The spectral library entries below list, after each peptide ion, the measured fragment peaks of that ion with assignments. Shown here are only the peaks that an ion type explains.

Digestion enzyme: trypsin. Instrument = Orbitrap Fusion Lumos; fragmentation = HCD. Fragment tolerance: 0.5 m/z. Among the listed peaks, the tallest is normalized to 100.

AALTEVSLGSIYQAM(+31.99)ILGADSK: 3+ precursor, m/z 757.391
147.1	11	y1
228.1	14	a3
234.2	39	y2
349.3	22	y3
357.2	22	b4
420.3	16	y4
458.3	11	a5
459.3	13	y5-H2O
468.3	23	b5-H2O
477.3	93	y5
478.3	23	y5 iso1
486.3	24	b5
567.4	15	b6-H2O
573.4	11	y6-NH3
585.4	28	b6
590.4	70	y6
591.3	21	y6 iso1
615.1	17	y11^2
644.4	10	a7
672.5	18	b7
703.5	37	y7
704.5	16	y7 iso1
767.5	14	b8-H2O
785.5	12	b8
842.6	12	b9
866.5	48	y8
867.5	29	y8 iso1
911.5	29	b10-H2O
912.5	14	b10-H2O iso1
929.5	25	b10
930.5	11	b10 iso1
937.5	100	y9
938.5	56	y9 iso1
1042.6	12	b11
1047.6	14	y10-H2O
1048.6	33	y10-NH3
1049.5	14	y10-NH3 iso1
1065.6	45	y10
1066.6	35	y10 iso1
1228.7	54	y11
1229.6	32	y11 iso1
Est. probability: 90%

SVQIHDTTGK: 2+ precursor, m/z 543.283
147.1	10	y1
159.1	100	a2
186.2	6	y2-H2O
187.2	46	b2
204.2	21	y2
297.2	3	b3-H2O
305.3	9	y3
315.2	60	b3
406.3	17	y4
428.3	11	b4
441.9	81	b8^2
450.5	46	y8^2
500.0	19	y9^2
503.3	3	y5-H2O
521.4	27	y5
522.3	6	y5 iso1
534.6	19	p-H2O^2
565.3	5	b5
640.4	7	y6-H2O
658.4	80	y6
659.4	21	y6 iso1
680.4	10	b6
681.4	3	b6 iso1
771.5	62	y7
772.5	23	y7 iso1
781.4	4	b7
864.5	5	b8-H2O
881.4	9	y8-H2O
882.4	33	b8
883.5	13	b8 iso1
899.6	57	y8
900.5	21	y8 iso1
921.5	3	b9-H2O
939.6	5	b9
Est. probability: 99%

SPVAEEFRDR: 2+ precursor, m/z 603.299
157.1	28	a2 or y1-H2O
175.1	78	y1
185.1	38	b2
284.2	29	b3
290.2	9	y2
355.2	18	b4
446.3	9	y3
594.5	100	p-H2O^2
613.4	13	b6
705.4	12	y5-NH3
722.3	14	y5
834.4	19	y6-NH3
835.4	9	y6-NH3 iso1
851.4	12	y6
922.5	18	y7
1021.6	10	y8
1031.5	72	b9
1032.6	24	b9 iso1
Est. probability: 99%